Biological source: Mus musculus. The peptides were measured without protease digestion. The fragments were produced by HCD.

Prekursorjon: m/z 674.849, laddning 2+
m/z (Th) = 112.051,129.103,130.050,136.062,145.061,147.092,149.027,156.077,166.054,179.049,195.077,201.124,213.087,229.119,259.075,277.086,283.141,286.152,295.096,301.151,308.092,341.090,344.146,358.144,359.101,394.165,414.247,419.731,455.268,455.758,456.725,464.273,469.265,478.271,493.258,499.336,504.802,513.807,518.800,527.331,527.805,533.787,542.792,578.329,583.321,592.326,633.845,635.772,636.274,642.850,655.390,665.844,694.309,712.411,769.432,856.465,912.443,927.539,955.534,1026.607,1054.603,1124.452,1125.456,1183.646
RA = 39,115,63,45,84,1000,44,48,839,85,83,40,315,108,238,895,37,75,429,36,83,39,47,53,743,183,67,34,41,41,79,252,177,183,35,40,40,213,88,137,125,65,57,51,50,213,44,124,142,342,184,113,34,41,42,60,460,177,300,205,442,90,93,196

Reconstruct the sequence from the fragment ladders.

The precursor is at m/z 674.849, its charge is 2+, and its neutral mass is 1347.683 Da.

From a start of water plus a proton (19.018), the y ions read from the C-terminal end:
y1 166.054: +147.036 = M(+15.99)
y2 295.096: +129.042 = E
y3 394.165: +99.069 = V
y? 694.309: +300.144 = a stretch that the mass alone does not identify
Gap from the last y ion to MH+: 654.38 = a stretch that the mass alone does not identify

The b-ion series, read from the N-terminus, with a start of 1.007 (one proton):
b1 130.050: +129.043 = maybe E
b2 286.152: +156.102 = R
b3 414.247: +128.095 = K
b4 527.331: +113.084 = L/I
b5 655.390: +128.059 = Q
b6 712.411: +57.021 = G
b7 769.432: +57.021 = G
b8 856.465: +87.033 = S
b9 955.534: +99.069 = V
b10 1054.603: +99.069 = V
b11 1183.646: +129.043 = E
From the last b ion to the whole peptide (MH+ - H2O): 147.03 = M(+15.99)

Result: [129.043 Da]RKLQGGSVVEM[+15.9949], incomplete where a mass is shown. Leu and Ile weigh the same, so both are written L.

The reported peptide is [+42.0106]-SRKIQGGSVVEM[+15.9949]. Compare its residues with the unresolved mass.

Gap 129.043 -> [+42.0106]-S (129.043)
The peptide's calculated mass is 1347.682 Da.

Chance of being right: 99%
Annotated peaks:
m/z 130.050: b1
m/z 145.061: GS internal
m/z 166.054: y1
m/z 201.124: VE-CO internal
m/z 229.119: VE internal
m/z 277.086: y2-H2O
m/z 286.152: b2
m/z 295.096: y2
m/z 301.151: GGSV internal
m/z 394.165: y3
m/z 414.247: b3
m/z 419.731: b8-H2O++
m/z 469.265: b9-H2O++
m/z 478.271: b9++
m/z 499.336: a4
m/z 518.800: b10-H2O++
m/z 527.331: b4
m/z 527.805: b10++
m/z 583.321: b11-H2O++
m/z 592.326: b11++
m/z 642.850: p-CH4SO++
m/z 655.390: b5
m/z 665.844: p-H2O++
m/z 694.309: y7
m/z 712.411: b6
m/z 769.432: b7
m/z 856.465: b8
m/z 927.539: a9
m/z 955.534: b9
m/z 1026.607: a10
m/z 1054.603: b10
m/z 1183.646: b11